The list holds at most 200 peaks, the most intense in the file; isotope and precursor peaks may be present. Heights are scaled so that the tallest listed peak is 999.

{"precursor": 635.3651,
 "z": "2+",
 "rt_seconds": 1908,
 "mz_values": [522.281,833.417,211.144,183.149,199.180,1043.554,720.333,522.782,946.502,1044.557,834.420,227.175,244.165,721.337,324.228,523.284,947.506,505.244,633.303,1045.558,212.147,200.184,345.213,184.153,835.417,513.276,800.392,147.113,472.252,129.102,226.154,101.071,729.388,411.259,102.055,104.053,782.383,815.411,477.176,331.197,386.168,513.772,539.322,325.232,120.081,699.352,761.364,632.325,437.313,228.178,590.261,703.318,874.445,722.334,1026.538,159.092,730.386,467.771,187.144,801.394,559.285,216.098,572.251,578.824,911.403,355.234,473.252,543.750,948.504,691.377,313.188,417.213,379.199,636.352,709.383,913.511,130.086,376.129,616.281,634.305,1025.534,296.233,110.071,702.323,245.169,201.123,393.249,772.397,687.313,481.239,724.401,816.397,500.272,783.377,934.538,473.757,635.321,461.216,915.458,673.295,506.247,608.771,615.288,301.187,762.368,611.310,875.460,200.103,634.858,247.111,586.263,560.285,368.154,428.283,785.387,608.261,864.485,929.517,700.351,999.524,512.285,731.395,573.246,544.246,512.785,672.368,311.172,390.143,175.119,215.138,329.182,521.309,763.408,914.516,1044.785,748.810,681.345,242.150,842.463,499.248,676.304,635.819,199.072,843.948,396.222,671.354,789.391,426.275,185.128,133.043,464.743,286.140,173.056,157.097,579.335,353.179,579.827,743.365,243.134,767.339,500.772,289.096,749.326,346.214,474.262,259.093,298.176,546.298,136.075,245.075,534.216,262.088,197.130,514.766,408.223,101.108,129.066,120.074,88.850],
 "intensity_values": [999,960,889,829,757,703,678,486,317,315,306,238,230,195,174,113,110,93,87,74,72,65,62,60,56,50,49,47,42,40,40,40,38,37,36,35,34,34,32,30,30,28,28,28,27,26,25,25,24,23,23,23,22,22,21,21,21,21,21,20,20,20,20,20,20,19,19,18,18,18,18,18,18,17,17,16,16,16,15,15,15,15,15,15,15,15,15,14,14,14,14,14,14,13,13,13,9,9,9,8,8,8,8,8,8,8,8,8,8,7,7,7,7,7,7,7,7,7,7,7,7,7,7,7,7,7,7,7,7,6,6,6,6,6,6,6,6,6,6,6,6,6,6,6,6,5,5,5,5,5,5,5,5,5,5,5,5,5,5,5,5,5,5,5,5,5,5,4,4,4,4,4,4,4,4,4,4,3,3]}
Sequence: IIPLISQC[+57.0215]TPK 99%
Monoisotopic mass: 1268.7162 Da | Precursor error: -0.5 ppm | Share of listed intensity explained: 87% | Backbone bonds with an ion: 10 of 10 | Protein's organism: Homo sapiens | Order taken from the database: none
Peaks accounted for: 522.281 -> y9++, 833.417 -> y7+, 211.144 -> internal IP, 183.149 -> internal IP-CO, 199.180 -> a2+, 1043.554 -> y9+, 720.333 -> y6+, 522.782 -> y9++ M+1, 946.502 -> y8+, 1044.557 -> y9+ M+1, 834.420 -> y7+ M+1, 227.175 -> b2+, 244.165 -> y2+, 721.337 -> y6+ M+1, 324.228 -> b3+, 523.284 -> y9++ M+2, 947.506 -> y8+ M+1, 505.244 -> y4+, 633.303 -> y5+, 1045.558 -> y9+ M+2, 212.147 -> internal IP M+1, 200.184 -> a2+ M+1, 345.213 -> y3+, 184.153 -> internal IP-CO M+1, 835.417 -> y7+ M+2, 513.276 -> y9-H2O++, 147.113 -> y1+, 129.102 -> y1-H2O+, 226.154 -> y2-H2O+, 101.071 -> imm Q, 411.259 -> internal PLIS, 815.411 -> y7-H2O+, 477.176 -> internal SQC[+57.0215]T, 539.322 -> internal PLISQ, 325.232 -> b3+ M+1, 699.352 -> internal PLISQC[+57.0215], 437.313 -> b4+, 228.178 -> b2+ M+1, 722.334 -> y6+ M+2, 1026.538 -> y9-NH3+, 216.098 -> internal SQ, 578.824 -> y10++, 948.504 -> y8+ M+2, 417.213 -> y7++, 130.086 -> y1-NH3+, 376.129 -> internal SQC[+57.0215], 616.281 -> y5-NH3+, 634.305 -> y5+ M+1, 296.233 -> a3+, 702.323 -> y6-H2O+, 245.169 -> y2+ M+1, 201.123 -> internal IS, 816.397 -> y7-NH3+, 506.247 -> y4+ M+1, 615.288 -> y5-H2O+, 700.351 -> internal PLISQC[+57.0215] M+1, 311.172 -> internal ISQ-H2O, 390.143 -> internal QC[+57.0215]T, 329.182 -> internal ISQ, 133.043 -> imm C(cam), 289.096 -> internal QC[+57.0215], 346.214 -> y3+ M+1, 101.108 -> imm K

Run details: Sample from Homo sapiens. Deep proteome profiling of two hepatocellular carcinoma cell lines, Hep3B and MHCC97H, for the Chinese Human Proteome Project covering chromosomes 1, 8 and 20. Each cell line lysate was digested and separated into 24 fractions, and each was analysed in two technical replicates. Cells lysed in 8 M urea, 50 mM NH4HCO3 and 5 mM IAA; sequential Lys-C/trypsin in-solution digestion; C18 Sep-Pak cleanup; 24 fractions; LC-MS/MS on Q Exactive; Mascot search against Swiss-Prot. Experimental condition: run type: fraction series; strain: Hep3B; material: cells; health: hepatocellular carcinoma; method: Q Exactive, data-dependent LC-MS/MS; fraction: fraction 20. Spectra were acquired by HCD fragmentation.